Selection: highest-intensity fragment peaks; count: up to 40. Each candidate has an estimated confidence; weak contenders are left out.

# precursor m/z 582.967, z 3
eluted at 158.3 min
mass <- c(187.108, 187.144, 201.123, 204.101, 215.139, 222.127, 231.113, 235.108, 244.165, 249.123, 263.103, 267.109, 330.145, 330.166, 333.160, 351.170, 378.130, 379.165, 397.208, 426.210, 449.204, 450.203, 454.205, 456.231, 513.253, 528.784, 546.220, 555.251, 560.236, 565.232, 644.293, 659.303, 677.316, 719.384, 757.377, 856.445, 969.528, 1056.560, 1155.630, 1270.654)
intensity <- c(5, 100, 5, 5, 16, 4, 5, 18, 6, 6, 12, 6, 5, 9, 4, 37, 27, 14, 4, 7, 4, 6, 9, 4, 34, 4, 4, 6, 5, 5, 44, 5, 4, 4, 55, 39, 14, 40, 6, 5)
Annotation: internal VS 187.108, a2 187.144, internal SL 201.123, b2 215.139, internal DF-CO 235.108, internal DF 263.103, b3 330.166, internal DFD 378.130, internal FDVS 449.204, y4 456.231, y5 513.253, y10 2+ 528.784, y6 644.293, y7 757.377, y8 856.445, y9 969.528, y10 1056.560, y11 1155.630, y12 1270.654
Possible sequences:
  TLDFDVSLVIMGSHGR (99%)
Chemical formula: C76H123N21O24S
Bonds covered: 11 of 15
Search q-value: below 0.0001
Protein match: Universal stress protein family (CT0797, Q8KE92)
Location: 100-115
Order not shown by the fragments: T1-L2, S13-R16

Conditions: The biological material was derived from Chlorobaculum tepidum TLS. Experimental condition: material: whole cell lysate; time: 20 hours post incubation. The proteins were cleaved with trypsin. Fragmentation was done with HCD.